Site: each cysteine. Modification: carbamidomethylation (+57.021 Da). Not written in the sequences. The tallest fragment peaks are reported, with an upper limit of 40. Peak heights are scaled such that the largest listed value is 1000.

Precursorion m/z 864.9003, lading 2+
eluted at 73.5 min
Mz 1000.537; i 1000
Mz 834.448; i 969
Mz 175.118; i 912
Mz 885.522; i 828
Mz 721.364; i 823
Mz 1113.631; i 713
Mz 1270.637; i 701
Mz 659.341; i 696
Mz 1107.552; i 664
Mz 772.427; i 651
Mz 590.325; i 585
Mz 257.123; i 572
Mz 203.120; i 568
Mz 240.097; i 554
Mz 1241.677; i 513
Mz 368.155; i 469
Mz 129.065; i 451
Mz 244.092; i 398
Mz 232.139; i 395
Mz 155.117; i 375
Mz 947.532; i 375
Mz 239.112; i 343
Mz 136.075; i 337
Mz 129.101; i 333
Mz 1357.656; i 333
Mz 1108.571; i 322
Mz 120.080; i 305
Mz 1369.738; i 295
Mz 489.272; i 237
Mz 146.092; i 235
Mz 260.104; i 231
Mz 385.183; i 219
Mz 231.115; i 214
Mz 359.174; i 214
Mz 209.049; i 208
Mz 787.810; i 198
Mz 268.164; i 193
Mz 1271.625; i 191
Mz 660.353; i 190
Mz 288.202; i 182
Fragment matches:
175.12,y1
232.14,y2
489.27,y5
590.33,y6
721.36,y7
834.45,y8
947.53,y9
1107.55,y10
1357.66,y12
129.07,b2
244.09,b3
136.08,imm. Y
Best candidate: GADQSYCLLMTSGIGR
Estimated confidence: 99%
Close rivals: none close
Modifications: only the fixed ones; Precursor mass error: -6.4 ppm; Cleavages seen: 11 of 15; Source protein: ATP-dependent DNA helicase RecG (recG, A0A0K2G9Y6); Protein positions: 709-724; Protein's organism: Nitrospira moscoviensis; Precursor neutral mass: 1727.786 Da
Another precursor seems to contribute: VMQQQIDLLNQELR (2+, m/z 864.45): b2 231.12, y2 288.20, b3 359.17, y5 659.34, y6 772.43, y8 1000.54, y10 1241.68, y11 1369.74

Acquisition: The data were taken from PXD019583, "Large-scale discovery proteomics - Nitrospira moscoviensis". The material is from Nitrospira moscoviensis. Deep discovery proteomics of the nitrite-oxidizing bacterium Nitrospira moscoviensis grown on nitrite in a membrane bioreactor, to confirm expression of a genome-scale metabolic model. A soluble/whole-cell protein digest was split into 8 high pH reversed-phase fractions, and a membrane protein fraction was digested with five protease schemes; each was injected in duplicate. Experimental condition: run type: fraction series; strain: M-1; genome: NZ_CP011801.1; material: cells; medium: NOB mineral salts medium with nitrite; setting: membrane bioreactor, steady state; extract: soluble protein fraction, high pH reversed-phase fractionated; fraction: high pH fraction 6. The digestion used trypsin. Note that the instrument was Q Exactive.